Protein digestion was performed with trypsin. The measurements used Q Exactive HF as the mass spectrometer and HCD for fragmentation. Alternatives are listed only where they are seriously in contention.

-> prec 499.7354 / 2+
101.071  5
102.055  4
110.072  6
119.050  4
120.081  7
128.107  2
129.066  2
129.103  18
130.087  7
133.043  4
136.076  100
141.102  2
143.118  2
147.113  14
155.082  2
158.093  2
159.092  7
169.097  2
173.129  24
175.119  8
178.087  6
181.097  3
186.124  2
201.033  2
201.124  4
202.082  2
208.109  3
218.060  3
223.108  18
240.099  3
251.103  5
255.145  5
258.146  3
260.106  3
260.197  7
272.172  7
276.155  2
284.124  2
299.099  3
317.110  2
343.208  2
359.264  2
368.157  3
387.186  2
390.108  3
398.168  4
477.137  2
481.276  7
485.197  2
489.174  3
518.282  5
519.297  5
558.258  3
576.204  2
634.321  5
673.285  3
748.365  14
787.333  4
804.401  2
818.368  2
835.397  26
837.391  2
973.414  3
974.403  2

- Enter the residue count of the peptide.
  It has 8 residues.

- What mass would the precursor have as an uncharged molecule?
  Using (m/z − 1.00728) × 2, the mass is 997.456 Da.

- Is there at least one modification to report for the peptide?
  Yes, carbamidomethylation on C5.

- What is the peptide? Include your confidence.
  YSNDC[+57.0215]VLK, firm

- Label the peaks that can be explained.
  Imm-Y at 136.076; y7 at 835.397; y1-H2O at 129.103; a2 at 223.108; y1 at 147.113; y6 at 748.365; y1-NH3 at 130.087; y2 at 260.197; y4 at 519.297; y5 at 634.321; b2 at 251.103; Imm-C(cam) at 133.043; NDC[+57.0215] internal at 390.108; SND-H2O internal at 299.099; NDC[+57.0215]V internal at 489.174; C[+57.0215]V internal at 260.106; SND internal at 317.110; SNDC[+57.0215] internal at 477.137; y3 at 359.264; y7-NH3 at 818.368; SN internal at 202.082